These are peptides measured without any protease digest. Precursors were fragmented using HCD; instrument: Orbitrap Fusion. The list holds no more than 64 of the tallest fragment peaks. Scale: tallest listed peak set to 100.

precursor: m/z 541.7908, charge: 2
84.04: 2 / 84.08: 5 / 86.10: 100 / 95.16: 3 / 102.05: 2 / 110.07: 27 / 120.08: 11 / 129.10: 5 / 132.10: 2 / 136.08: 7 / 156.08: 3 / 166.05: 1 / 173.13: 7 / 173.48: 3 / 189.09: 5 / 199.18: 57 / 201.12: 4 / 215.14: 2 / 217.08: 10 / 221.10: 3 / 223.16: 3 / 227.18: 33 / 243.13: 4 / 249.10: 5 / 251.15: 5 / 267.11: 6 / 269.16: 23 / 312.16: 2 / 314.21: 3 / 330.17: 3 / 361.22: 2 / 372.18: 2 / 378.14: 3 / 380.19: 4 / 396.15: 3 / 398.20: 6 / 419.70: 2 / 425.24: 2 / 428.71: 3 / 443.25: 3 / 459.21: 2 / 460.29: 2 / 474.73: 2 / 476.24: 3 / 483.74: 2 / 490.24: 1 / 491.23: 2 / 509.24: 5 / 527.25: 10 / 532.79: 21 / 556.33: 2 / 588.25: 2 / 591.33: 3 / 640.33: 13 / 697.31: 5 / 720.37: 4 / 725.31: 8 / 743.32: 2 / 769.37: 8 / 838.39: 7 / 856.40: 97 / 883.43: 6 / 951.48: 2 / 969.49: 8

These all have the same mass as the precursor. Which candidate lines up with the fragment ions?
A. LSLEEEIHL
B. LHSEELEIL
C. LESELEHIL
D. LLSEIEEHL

Which one? D, LLSEIEEHL. Matched b and y ions: 10 for A, 7 for B, 9 for C and 15 for D.

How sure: very strong, 99%
What each peak is: 132.10 = y1; 269.16 = y2; 398.20 = y3; 527.25 = y4; 640.33 = y5; 769.37 = y6; 856.40 = y7; 428.71 = y7(2+); 969.49 = y8; 227.18 = b2; 314.21 = b3; 443.25 = b4; 556.33 = b5; 951.48 = b8; 476.24 = b8(2+); 251.15 = y2-H2O; 380.19 = y3-H2O; 509.24 = y4-H2O; 838.39 = y7-H2O; 419.70 = y7-H2O(2+); 425.24 = b4-H2O; 199.18 = a2; 532.79 = precursor-H2O(2+); 189.09 = int. SE-CO; 215.14 = int. EI-CO; 217.08 = int. SE; 243.13 = int. EI; 249.10 = int. EH-H2O; 267.11 = int. EH; 312.16 = int. LSE-H2O; 330.17 = int. LSE; 372.18 = int. EIE; 378.14 = int. EEH-H2O; 396.15 = int. EEH; 459.21 = int. SEIE; 84.04 = immonium E-H2O; 86.10 = immonium L/I; 102.05 = immonium E; 110.07 = immonium H
Probable second peptide in the scan: SLYEMVSRV [z=2] - 201.12 = b2; 361.22 = y3; 460.29 = y4; 591.33 = y5; 720.37 = y6; 883.43 = y7